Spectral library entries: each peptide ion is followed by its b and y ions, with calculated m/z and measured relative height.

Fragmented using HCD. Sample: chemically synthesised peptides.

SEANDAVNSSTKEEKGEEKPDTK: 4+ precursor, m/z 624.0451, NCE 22
147.113/1 "y1", 217.082/43 "b2", 248.160/14 "y2", 288.119/7 "b3", 359.193/1 "y6²⁺", 402.162/2 "b4", 452.225/1 "y8²⁺", 460.240/1 "y4", 506.926/1 "y13³⁺", 517.189/2 "b5",
580.793/1 "y10²⁺", 588.226/1 "b6", 602.962/3 "y16³⁺", 635.985/5 "y17³⁺", 645.315/1 "y11²⁺", 659.664/8 "y18³⁺", 698.006/9 "y19³⁺", 736.021/21 "y20³⁺", 749.340/19 "b21³⁺", 759.700/100 "y21³⁺",
802.714/2 "y22³⁺", 888.898/1 "b17²⁺", 903.939/1 "y16²⁺", 953.474/1 "y17²⁺"

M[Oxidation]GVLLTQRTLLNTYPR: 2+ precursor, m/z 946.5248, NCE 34
175.119/90 "y1", 205.064/33 "b2", 272.172/82 "y2", 304.133/72 "b3", 417.217/27 "b4", 435.235/30 "y3", 536.283/23 "y4", 631.354/34 "y10²⁺", 650.326/38 "y5", 738.420/22 "y12²⁺",
763.410/43 "y6", 873.007/100 "y15²⁺", 876.494/40 "y7", 977.541/66 "y8"

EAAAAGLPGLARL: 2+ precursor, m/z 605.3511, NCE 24
132.102/1 "y1", 201.087/7 "b2", 272.124/15 "b3", 288.203/2 "y2", 313.703/2 "y6²⁺", 343.161/14 "b4", 359.240/4 "y3", 370.245/1 "y7²⁺", 414.198/13 "b5", 434.274/1 "y9²⁺",
469.793/1 "y10²⁺", 471.220/7 "b6", 472.324/1 "y4", 505.311/3 "y11²⁺", 529.346/3 "y5", 539.804/1 "b12²⁺", 540.830/1 "y12²⁺", 584.304/21 "b7", 626.398/100 "y6", 681.357/1 "b8",
739.482/8 "y7", 796.504/48 "y8", 851.462/1 "b10", 867.541/27 "y9", 922.499/1 "b11", 938.578/11 "y10", 1009.615/5 "y11"

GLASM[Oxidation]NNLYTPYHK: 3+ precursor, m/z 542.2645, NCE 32
147.113/14 "y1", 171.113/79 "b2", 242.150/12 "b3", 272.648/7 "y4²⁺", 284.172/41 "y2", 323.171/4 "y5²⁺", 329.182/1 "b4", 404.703/1 "y6²⁺", 447.235/11 "y3", 476.217/1 "b5",
518.267/1 "y8²⁺", 544.288/100 "y4", 575.288/3 "y9²⁺", 590.260/2 "b6", 645.336/55 "y5", 648.806/7 "y10²⁺", 692.322/14 "y11²⁺", 704.303/8 "b7", 727.840/14 "y12²⁺", 808.399/54 "y6",
817.387/3 "b8", 921.483/13 "y7", 1035.526/7 "y8", 1149.569/12 "y9", 1296.604/1 "y10"

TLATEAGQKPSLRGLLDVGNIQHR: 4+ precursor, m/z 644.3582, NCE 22
156.593/1 "y2²⁺", 175.119/1 "y1", 215.139/2 "b2", 277.164/1 "y4²⁺", 286.176/1 "b3", 312.178/1 "y2", 334.185/1 "y5²⁺", 362.696/1 "y6²⁺", 387.224/1 "b4", 412.230/2 "y7²⁺",
440.236/1 "y3", 450.743/1 "b9²⁺", 499.269/1 "b10²⁺", 516.266/1 "b5", 553.320/1 "y4", 558.985/1 "y15³⁺", 584.660/1 "b17³⁺", 587.304/1 "b6", 601.683/1 "y16³⁺", 617.683/1 "b18³⁺",
636.690/1 "b19³⁺", 644.369/100 "y17³⁺", 663.376/1 "y18³⁺", 667.363/1 "y5", 674.704/1 "b20³⁺", 687.055/1 "y19³⁺", 724.385/1 "y6", 730.070/1 "y20³⁺", 763.752/1 "y21³⁺", 787.431/5 "y22³⁺",
800.771/1 "b23³⁺", 825.126/1 "y23³⁺", 837.974/1 "y15²⁺", 876.486/1 "b17²⁺", 926.020/1 "b18²⁺", 954.531/1 "b19²⁺", 1011.553/1 "b20²⁺"

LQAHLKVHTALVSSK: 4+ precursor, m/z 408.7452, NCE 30
147.113/100 "y1", 234.145/33 "y2", 242.150/23 "b2", 313.187/4 "b3", 321.177/41 "y3", 420.245/29 "y4", 421.740/6 "y8²⁺", 440.598/10 "y12³⁺", 450.246/5 "b4", 464.277/30 "y13³⁺",
464.280/30 "b8²⁺", 495.956/19 "b14³⁺", 533.329/38 "y5", 550.322/19 "b10²⁺", 591.864/8 "y11²⁺", 604.366/25 "y6", 606.864/8 "b11²⁺", 705.414/22 "y7"

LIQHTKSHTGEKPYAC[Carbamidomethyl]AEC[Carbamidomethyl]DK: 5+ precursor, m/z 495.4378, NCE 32
147.113/49 "y1", 227.175/25 "b2", 262.140/25 "y2", 391.644/17 "y6²⁺", 422.170/70 "y3", 454.249/10 "b12³⁺", 523.791/10 "b9²⁺", 551.213/56 "y4", 557.221/20 "y9²⁺", 617.977/14 "b16³⁺",
621.268/27 "y10²⁺", 622.250/100 "y5", 627.614/11 "y16³⁺", 661.296/51 "y17³⁺", 706.983/79 "y18³⁺", 714.300/31 "y12²⁺", 764.824/37 "y13²⁺", 853.318/18 "y7", 1113.434/37 "y9"

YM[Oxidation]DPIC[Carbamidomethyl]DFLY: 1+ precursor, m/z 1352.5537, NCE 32
311.106/42 "b2", 426.133/100 "b3", 523.186/22 "b4", 636.270/27 "b5", 796.300/22 "b6", 911.327/14 "b7", 1058.396/22 "b8"

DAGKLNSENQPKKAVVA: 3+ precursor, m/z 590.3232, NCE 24
187.071/20 "b2", 189.123/47 "y2", 356.739/15 "y7²⁺", 372.188/9 "b4", 465.220/24 "b9²⁺", 477.790/29 "y9²⁺", 485.272/17 "b5", 529.249/27 "b10²⁺", 542.311/9 "y10²⁺", 585.828/13 "y11²⁺",
599.315/7 "b6", 642.849/40 "y12²⁺", 699.391/100 "y13²⁺", 705.870/8 "b13²⁺", 712.472/30 "y7", 741.389/18 "b14²⁺", 790.923/92 "b15²⁺", 791.949/34 "y15²⁺", 815.389/20 "b8", 929.432/14 "b9",
1057.491/9 "b10"

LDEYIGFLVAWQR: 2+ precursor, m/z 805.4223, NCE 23
175.119/15 "y1", 358.161/16 "b3", 489.257/32 "y3", 521.224/33 "b4", 560.294/41 "y4", 634.308/12 "b5", 659.362/28 "y5", 772.446/31 "y6", 919.515/22 "y7", 951.482/13 "b8",
976.536/100 "y8", 1050.551/12 "b9", 1089.620/26 "y9"

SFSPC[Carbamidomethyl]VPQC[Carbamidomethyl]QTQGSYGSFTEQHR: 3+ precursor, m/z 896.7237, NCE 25
175.119/54 "y1", 235.108/98 "b2", 312.178/29 "y2", 322.140/22 "b3", 440.236/29 "y3", 481.228/26 "y8²⁺", 562.760/25 "y9²⁺", 569.279/17 "y4", 606.276/24 "y10²⁺", 634.786/29 "y11²⁺",
670.327/63 "y5", 698.816/20 "y12²⁺", 817.395/50 "y6", 904.427/43 "y7", 961.449/100 "y8", 1005.940/53 "y17²⁺", 1124.512/69 "y9", 1268.565/59 "y11", 1396.624/25 "y12"

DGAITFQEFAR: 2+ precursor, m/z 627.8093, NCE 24
173.056/15 "b2", 175.119/4 "y1", 244.093/86 "b3", 246.156/4 "y2", 325.666/1 "y5²⁺", 357.177/18 "b4", 393.224/5 "y3", 399.201/2 "y6²⁺", 449.725/3 "y7²⁺", 458.225/9 "b5",
506.267/13 "y8²⁺", 522.267/9 "y4", 541.785/1 "y9²⁺", 570.296/1 "y10²⁺", 605.293/2 "b6", 650.326/19 "y5", 733.352/1 "b7", 797.394/37 "y6", 862.394/1 "b8", 898.442/100 "y7",
1009.463/1 "b9", 1011.526/16 "y8", 1080.500/1 "b10", 1082.563/1 "y9"

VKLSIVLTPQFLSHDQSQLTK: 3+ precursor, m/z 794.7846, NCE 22
147.113/7 "y1", 228.171/69 "b2", 248.160/9 "y2", 271.189/3 "b5²⁺", 341.255/26 "b3", 428.287/13 "b4", 478.743/4 "y8²⁺", 522.259/5 "y9²⁺", 541.371/33 "b5", 578.801/3 "y10²⁺",
640.439/24 "b6", 704.394/4 "y6", 716.365/2 "y12²⁺", 753.523/18 "b7", 764.891/47 "y13²⁺", 782.466/3 "b14²⁺", 815.415/44 "y14²⁺", 819.421/7 "y7", 854.571/9 "b8", 871.957/54 "y15²⁺",
921.491/89 "y16²⁺", 956.480/9 "y8", 978.033/24 "y17²⁺", 1021.549/71 "y18²⁺", 1043.512/11 "y9", 1068.097/5 "b19²⁺", 1078.092/100 "y19²⁺", 1118.620/3 "b20²⁺", 1156.596/4 "y10", 1303.664/3 "y11",
1431.723/3 "y12", 1528.775/15 "y13"

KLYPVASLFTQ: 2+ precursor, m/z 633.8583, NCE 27
147.076/72 "y1", 242.186/6 "b2", 248.124/100 "y2", 380.224/2 "b7²⁺", 395.193/17 "y3", 405.250/38 "b3", 436.766/3 "b8²⁺", 508.277/4 "y4", 510.300/5 "b9²⁺", 560.824/17 "b10²⁺",
595.309/6 "y5", 601.371/13 "b5", 666.346/5 "y6", 672.408/20 "b6", 759.440/17 "b7", 765.414/1 "y7", 862.467/23 "y8", 872.524/41 "b8", 1019.592/63 "b9", 1025.530/4 "y9",
1120.640/38 "b10"